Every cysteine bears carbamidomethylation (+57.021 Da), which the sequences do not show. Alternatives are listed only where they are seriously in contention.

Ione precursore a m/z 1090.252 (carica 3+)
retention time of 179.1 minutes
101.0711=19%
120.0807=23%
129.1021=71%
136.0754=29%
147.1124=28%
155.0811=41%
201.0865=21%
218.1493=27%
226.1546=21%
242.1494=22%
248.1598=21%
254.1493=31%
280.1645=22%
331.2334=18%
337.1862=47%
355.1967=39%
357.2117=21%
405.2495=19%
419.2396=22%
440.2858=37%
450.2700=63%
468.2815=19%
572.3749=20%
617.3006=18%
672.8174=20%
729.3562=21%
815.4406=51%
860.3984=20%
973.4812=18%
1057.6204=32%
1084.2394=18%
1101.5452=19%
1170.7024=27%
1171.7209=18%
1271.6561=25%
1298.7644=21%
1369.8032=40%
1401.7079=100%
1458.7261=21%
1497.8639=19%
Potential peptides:
1. KLDGETTDLQDQIAELQAQIDELKLQLAK via the M+1 peak (90%)
Theoretical neutral mass: 3266.7246 Da; Explained intensity: 39%; Bond coverage: 15 of 28; Source protein: Myosin-10 (MYH10, P35580); Observed mass: 3267.734 Da (M+1 peak)
Peak identities:
y1: 147.1124
y2: 218.1493
y3: 331.2334
y5: 572.3749
y9: 1057.6204
y10: 1170.7024
y11: 1298.7644
y12: 1369.8032
y13: 1497.8639
b3: 357.2117
b8: 860.3984
b9: 973.4812
b10: 1101.5452
b12^2+: 672.8174
b13^2+: 729.3562
y1-H2O: 129.1021
prec-NH3^3+: 1084.2394
Imm-Q: 101.0711

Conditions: The origin of the sample is Homo sapiens. The proteins underwent trypsin digestion. Fragmentation mode: HCD.